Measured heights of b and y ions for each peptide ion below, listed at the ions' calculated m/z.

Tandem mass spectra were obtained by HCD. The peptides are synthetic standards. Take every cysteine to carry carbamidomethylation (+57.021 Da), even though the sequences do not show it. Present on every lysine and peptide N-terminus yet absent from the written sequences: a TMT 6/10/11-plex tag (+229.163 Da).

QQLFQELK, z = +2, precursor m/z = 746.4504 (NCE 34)
358.229 3 b1
376.276 3 y1
486.287 3 b2
489.360 3 y2
599.371 3 b3
618.402 2 y3
746.440 100 b4
874.498 1 b5
893.529 3 y5
1003.541 3 b6
1006.613 2 y6
1116.625 1 b7
1134.672 2 y7

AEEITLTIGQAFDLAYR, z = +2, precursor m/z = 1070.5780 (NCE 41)
175.119 52 y1
301.207 43 b1
338.182 10 y2
409.219 11 y3
430.250 76 b2
522.303 93 y4
559.292 100 b3
637.330 6 y5
672.377 44 b4
773.424 41 b5
855.436 5 y7
886.508 21 b6
983.495 2 y8
987.556 17 b7
1040.516 12 y9
1100.640 2 b8
1153.600 6 y10
1157.661 5 b9
1254.648 8 y11
1367.732 4 y12
1468.779 6 y13
1581.864 3 y14
1710.906 2 y15

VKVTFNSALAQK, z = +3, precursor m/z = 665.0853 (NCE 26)
504.334 25 y2
575.371 50 y3
617.882 25 b7++
653.400 75 b8++
688.456 25 y4
709.942 100 b9++
745.461 50 b10++

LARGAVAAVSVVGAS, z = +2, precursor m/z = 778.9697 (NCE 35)
106.050 2 y1
177.087 4 y2
234.108 2 y3
333.177 4 y4
343.254 1 b1
434.782 4 b7++
470.301 15 b8++
519.835 28 b9++
563.351 100 b10++
612.885 39 b11++
662.419 20 b12++
690.930 29 b13++
726.448 4 b14++
797.519 1 b6
868.557 2 b7
939.594 5 b8
1038.662 4 b9
1125.694 10 b10
1224.763 6 b11
1323.831 1 b12

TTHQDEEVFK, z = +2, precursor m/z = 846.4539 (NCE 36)
331.218 39 b1
376.276 100 y1
432.266 56 b2
523.344 87 y2
535.751 15 b7++
569.324 51 b3
622.413 35 y3
697.383 21 b4
751.455 18 y4
812.410 80 b5
880.498 80 y5
941.453 18 b6
995.525 49 y6
1070.495 67 b7
1123.583 57 y7
1169.564 47 b8
1260.642 49 y8
1316.632 35 b9
1361.690 15 y9

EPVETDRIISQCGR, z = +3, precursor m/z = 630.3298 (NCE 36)
175.119 18 y1
232.140 6 y2
359.213 61 b1
392.171 7 y3
456.266 8 b2
495.269 84 y8++
520.230 9 y4
528.780 31 b7++
552.783 3 y9++
555.334 24 b3
585.322 9 b8++
603.306 45 y10++
607.262 46 y5
641.864 19 b9++
667.828 4 y11++
684.377 39 b4
685.380 21 b10++
717.362 3 y12++
720.346 42 y6
749.409 21 b11++
765.888 100 y13++
785.424 6 b5
829.424 10 b12++
833.430 34 y7
857.935 19 b13++
900.451 31 b6
989.531 2 y8
1104.558 1 y9